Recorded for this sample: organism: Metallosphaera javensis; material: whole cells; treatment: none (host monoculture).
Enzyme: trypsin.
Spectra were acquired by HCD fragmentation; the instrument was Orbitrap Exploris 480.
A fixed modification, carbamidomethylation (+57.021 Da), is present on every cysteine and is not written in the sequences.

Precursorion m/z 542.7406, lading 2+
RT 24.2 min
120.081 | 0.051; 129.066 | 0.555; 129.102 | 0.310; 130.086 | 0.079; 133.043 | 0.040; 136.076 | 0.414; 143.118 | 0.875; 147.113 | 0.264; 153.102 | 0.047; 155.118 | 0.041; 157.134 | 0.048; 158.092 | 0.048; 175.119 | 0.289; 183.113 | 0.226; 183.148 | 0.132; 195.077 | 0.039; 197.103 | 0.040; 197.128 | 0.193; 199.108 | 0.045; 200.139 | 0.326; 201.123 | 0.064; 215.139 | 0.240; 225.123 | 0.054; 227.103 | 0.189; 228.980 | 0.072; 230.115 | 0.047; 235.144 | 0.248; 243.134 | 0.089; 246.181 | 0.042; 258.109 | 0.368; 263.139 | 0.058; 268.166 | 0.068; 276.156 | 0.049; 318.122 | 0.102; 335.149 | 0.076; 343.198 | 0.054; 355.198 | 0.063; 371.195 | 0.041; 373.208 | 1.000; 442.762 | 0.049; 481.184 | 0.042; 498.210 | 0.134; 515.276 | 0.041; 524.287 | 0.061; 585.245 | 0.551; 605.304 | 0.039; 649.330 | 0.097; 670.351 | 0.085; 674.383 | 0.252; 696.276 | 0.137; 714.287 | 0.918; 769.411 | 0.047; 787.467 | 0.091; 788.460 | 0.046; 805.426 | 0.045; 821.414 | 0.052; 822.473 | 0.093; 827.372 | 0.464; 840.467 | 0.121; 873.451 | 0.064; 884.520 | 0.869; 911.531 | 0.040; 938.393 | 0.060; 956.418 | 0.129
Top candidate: GAEIESYCR, probability 0.99
PTMs: only the fixed ones
Molecular formula: C44H69N13O17S
Monoisotopic mass: 1083.4655 Da
Error: +1.0 ppm
Bond coverage: 7 of 8
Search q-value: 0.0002
Stretches of unproven order: G1-A2
Peak identities:
b2	129.066
C(cam) immonium	133.043
Y immonium	136.076
y1-17	158.092
y1	175.119
a3	230.115
b3	258.109
y2-17	318.122
y2	335.149
a4	343.198
b4	371.195
y3-17	481.184
y3	498.210
y4	585.245
y5-18	696.276
y5	714.287
y6	827.372
y7	956.418